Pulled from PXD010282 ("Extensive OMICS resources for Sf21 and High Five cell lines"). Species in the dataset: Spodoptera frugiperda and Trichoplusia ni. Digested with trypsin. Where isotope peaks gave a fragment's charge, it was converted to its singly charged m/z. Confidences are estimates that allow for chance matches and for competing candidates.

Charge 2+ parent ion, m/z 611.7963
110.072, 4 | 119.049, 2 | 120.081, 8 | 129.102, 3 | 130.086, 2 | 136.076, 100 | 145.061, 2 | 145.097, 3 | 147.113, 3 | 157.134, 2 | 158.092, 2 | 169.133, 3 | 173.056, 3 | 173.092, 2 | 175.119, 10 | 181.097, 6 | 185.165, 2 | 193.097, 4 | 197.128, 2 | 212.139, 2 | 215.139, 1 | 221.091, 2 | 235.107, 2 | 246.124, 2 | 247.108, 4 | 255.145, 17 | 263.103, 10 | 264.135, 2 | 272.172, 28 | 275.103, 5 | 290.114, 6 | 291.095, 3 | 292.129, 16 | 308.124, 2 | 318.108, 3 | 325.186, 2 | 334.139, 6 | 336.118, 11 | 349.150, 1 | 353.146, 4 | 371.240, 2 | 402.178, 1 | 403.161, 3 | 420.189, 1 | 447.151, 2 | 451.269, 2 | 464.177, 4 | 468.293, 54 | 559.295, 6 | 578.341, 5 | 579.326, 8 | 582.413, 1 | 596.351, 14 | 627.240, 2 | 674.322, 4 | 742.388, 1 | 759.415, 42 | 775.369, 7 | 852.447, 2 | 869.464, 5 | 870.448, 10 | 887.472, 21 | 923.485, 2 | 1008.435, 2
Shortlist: {"DGYQYQPVPR": "confident"}
Formula: C55H79N15O17 | Calculated mass: 1221.5778 Da | Precursor mass error: +0.2 ppm | Share of listed intensity explained: 75% | Bonds covered: 8 of 9 | Protein's organism: Spodoptera frugiperda | Precursor neutral mass: 1221.578 Da
Identified fragments:
mz,ion
175.119,y1 +R
272.172,y2 +P
371.240,y3 +V
468.293,y4 +P
596.351,y5 +Q
759.415,y6 +Y
887.472,y7 +Q
173.056,b2 +DG
336.118,b3 +Y
464.177,b4 +Q
627.240,b5 +Y
158.092,y1-17
255.145,y2-17
451.269,y4-17
579.326,y5-17
742.388,y6-17
870.448,y7-17
318.108,b3-18
447.151,b4-17
145.061,a2
308.124,a3
169.133,internal PV-28
193.097,internal GY-28
197.128,internal PV
221.091,internal GY
264.135,internal YQ-28
292.129,internal YQ
325.186,internal QPV
349.150,internal GYQ
420.189,internal QYQ
136.076,immonium Y